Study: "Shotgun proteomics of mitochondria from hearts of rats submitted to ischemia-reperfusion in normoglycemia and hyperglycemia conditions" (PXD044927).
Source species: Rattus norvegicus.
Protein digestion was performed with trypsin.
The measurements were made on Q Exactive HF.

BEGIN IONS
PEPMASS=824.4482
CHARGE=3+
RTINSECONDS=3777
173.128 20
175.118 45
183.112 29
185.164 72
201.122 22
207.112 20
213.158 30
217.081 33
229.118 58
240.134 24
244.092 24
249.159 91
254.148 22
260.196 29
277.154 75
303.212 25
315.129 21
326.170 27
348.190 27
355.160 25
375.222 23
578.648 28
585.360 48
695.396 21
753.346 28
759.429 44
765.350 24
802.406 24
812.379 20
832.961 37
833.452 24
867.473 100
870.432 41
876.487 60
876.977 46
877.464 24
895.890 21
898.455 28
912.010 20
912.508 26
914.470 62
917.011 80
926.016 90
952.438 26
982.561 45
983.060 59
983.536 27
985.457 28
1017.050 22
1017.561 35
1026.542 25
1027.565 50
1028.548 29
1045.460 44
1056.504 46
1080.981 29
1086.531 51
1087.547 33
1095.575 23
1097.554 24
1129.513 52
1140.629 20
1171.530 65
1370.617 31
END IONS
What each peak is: 229.118 y2-18; 695.396 b12^2+; 759.429 b13^2+; 832.961 b14^2+; 867.473 b15-18^2+; 876.487 b15^2+; 917.011 b16-18^2+; 926.016 b16^2+; 982.561 b17^2+; 983.060 b17^2+ M+1; 1017.050 b18-18^2+; 1017.561 b18-17^2+
Peptide: TKLIDRLNQHGIQFSVISSSEV (90%)
Modified residues: none
Explained intensity: 27%
Bond coverage: 6 of 21
Source protein: Saccharopine dehydrogenase-like oxidoreductase (Sccpdh, Q6AY30)
Location: 408-429
Observed mass: 2470.323 Da
Order not fixed by the main ion series: T1-I12, S18-V22